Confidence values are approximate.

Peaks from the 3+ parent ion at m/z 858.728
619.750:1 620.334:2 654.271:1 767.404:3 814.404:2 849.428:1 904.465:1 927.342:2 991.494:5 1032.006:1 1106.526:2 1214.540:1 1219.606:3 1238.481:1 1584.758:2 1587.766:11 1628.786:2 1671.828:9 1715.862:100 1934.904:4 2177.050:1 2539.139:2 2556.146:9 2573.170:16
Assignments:
b12-H2O(2+)	619.75
y6	620.33
y7	767.40
y8	904.47
b9	927.34
y9	991.49
y19(2+)	1032.01
y10	1106.53
b23(2+)	1214.54
y11	1219.61
b12-H2O	1238.48
y18	1934.90
y20	2177.05
Matches:
* [Gln->pyro-Glu]-QNGDNKGDDIESVLDSHFGSSNKK [probable]
PTMs: cyclisation to pyroglutamate on the N-terminus
Matched intensity: 15%
Source protein: CARDB domain-containing protein (NVIE_028570, A0A060HUM0)
Order not fixed by the main ion series: Q1-D4, G7-D9, I10-V13, G19-K23

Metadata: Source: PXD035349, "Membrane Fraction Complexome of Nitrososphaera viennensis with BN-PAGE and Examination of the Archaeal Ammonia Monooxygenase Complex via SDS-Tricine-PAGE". Biological source: Nitrososphaera viennensis EN76. Experimental condition: strain: EN76; material: membrane fraction; medium: freshwater medium with ammonium chloride and pyruvate; setting: continuous bioreactor culture; extract: n-dodecyl-beta-D-maltoside solubilised membrane proteins, gel bands. Proteins were cut into peptides with trypsin. Spectra were acquired on Q Exactive HF. The peak lists were processed by MaxQuant, which moves fragments of known charge to their 1+ m/z.